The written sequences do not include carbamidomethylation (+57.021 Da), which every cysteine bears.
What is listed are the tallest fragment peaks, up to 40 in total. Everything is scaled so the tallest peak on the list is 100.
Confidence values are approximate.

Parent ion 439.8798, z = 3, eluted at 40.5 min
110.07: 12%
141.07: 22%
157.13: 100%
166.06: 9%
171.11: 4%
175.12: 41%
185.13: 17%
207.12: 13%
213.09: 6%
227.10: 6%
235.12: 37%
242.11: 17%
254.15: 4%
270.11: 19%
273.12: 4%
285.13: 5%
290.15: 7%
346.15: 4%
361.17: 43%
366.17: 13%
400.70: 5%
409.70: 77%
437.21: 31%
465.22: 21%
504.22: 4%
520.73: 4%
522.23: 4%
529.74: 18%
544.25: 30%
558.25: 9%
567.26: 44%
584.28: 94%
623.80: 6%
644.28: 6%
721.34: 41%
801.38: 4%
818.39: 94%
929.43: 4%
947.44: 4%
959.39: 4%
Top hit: (+42.01)-ALGSEPHFFDR
Match probability: 0.99
Chemical formula: C60H84N16O18
Bonds covered: 7 of 10
Protein: Heparan sulfate glucosamine 3-O-sulfotransferase 6 (HS3ST6, Q96QI5)
Residues: 118-128
Organism: Homo sapiens
Order taken from the database: A1-S4
Peak identities: 818.39 = y6, 584.28 = y4, 409.70 = y6(2+), 567.26 = y4-17, 361.17 = y5(2+), 721.34 = y5, 175.12 = y1, 235.12 = int. PH, 437.21 = y3, 465.22 = y7-18(2+), 207.12 = int. PH-28, 110.07 = imm. H, 290.15 = y2, 227.10 = int. EP, 644.28 = int. PHFFD, 400.70 = y6-18(2+), 285.13 = int. HF, 171.11 = int. LG, 947.44 = y7, 801.38 = y6-17, 929.43 = y7-18, 273.12 = y2-17

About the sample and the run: Taxon: Homo sapiens. The proteins had been digested by trypsin. These are HCD spectra.